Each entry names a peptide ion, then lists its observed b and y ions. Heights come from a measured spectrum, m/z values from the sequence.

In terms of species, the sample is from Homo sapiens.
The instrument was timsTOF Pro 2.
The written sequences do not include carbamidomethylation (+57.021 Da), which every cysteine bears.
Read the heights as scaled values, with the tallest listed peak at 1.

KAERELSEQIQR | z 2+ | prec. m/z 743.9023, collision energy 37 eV
485.283 = 0.75 (b4)
760.395 = 0.53 (y6)
873.479 = 1.00 (y7)
943.484 = 0.13 (b8)
1002.521 = 0.61 (y8)
1071.543 = 0.61 (b9)
1184.627 = 0.91 (b10)
1312.686 = 0.43 (b11)

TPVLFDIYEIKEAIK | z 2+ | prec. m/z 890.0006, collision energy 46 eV
260.197 = 0.65 (y2)
298.176 = 0.53 (b3)
331.234 = 0.60 (y3)
411.260 = 0.59 (b4)
460.277 = 0.53 (y4)
558.329 = 0.52 (b5)
588.372 = 0.68 (y5)
673.356 = 0.37 (b6)
701.456 = 0.68 (y6)
786.440 = 0.59 (b7)
830.498 = 1.00 (y7)
993.562 = 0.54 (y8)
1078.546 = 0.73 (b9)
1106.646 = 0.31 (y9)
1191.630 = 0.90 (b10)
1221.672 = 0.28 (y10)
1368.741 = 0.62 (y11)
1448.767 = 0.09 (b12)
1519.804 = 0.42 (b13)

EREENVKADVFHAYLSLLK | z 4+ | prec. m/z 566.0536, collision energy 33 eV
373.281 = 0.48 (y3)
460.313 = 0.55 (y4)
536.257 = 0.50 (b9++)
544.236 = 0.52 (b4)
573.397 = 0.49 (y5)
595.850 = 0.32 (y10++)
658.279 = 0.38 (b5)
659.325 = 0.38 (b11++)
736.460 = 0.61 (y6)
752.930 = 0.98 (y13++)
757.348 = 0.37 (b6)
807.497 = 0.52 (y7)
844.905 = 1.00 (b14++)
885.442 = 0.32 (b7)
944.556 = 0.07 (y8)
944.963 = 0.35 (b16++)
1071.506 = 0.32 (b9)
1091.625 = 0.44 (y9)

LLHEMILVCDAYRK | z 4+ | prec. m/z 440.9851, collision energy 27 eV
364.234 = 0.40 (b3)
406.690 = 0.45 (y6++)
456.224 = 0.76 (y7++)
466.277 = 0.41 (y3)
493.277 = 0.45 (b4)
537.314 = 0.36 (y4)
569.308 = 0.35 (y9++)
624.317 = 1.00 (b5)
652.341 = 0.31 (y5)
737.401 = 0.60 (b6)
812.372 = 0.54 (y6)
850.486 = 0.28 (b7)
911.440 = 0.34 (y7)

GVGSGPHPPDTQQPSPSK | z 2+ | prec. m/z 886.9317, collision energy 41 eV
331.198 = 0.48 (y3)
592.284 = 0.56 (b7)
901.416 = 0.71 (b10)
1181.580 = 0.54 (y11)
1258.581 = 1.00 (b13)
1442.666 = 0.36 (b15)

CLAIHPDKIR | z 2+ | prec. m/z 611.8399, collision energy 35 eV
274.122 = 0.24 (b2)
345.159 = 0.41 (b3)
416.298 = 0.35 (y3)
458.243 = 0.04 (b4)
531.325 = 0.31 (y4)
595.302 = 0.19 (b5)
628.378 = 1.00 (y5)
765.437 = 0.34 (y6)
807.382 = 0.32 (b7)
878.521 = 0.40 (y7)
949.558 = 0.24 (y8)

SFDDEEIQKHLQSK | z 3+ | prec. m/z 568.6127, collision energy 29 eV
350.135 = 0.17 (b3)
362.203 = 0.17 (y3)
555.817 = 0.20 (y9++)
612.346 = 0.28 (y5)
620.338 = 0.33 (y10++)
677.852 = 0.17 (y11++)
723.247 = 0.20 (b6)
735.365 = 1.00 (y12++)
735.847 = 0.36 (b12++)
740.441 = 0.41 (y6)
808.899 = 0.23 (y13++)
868.500 = 0.04 (y7)
981.584 = 0.20 (y8)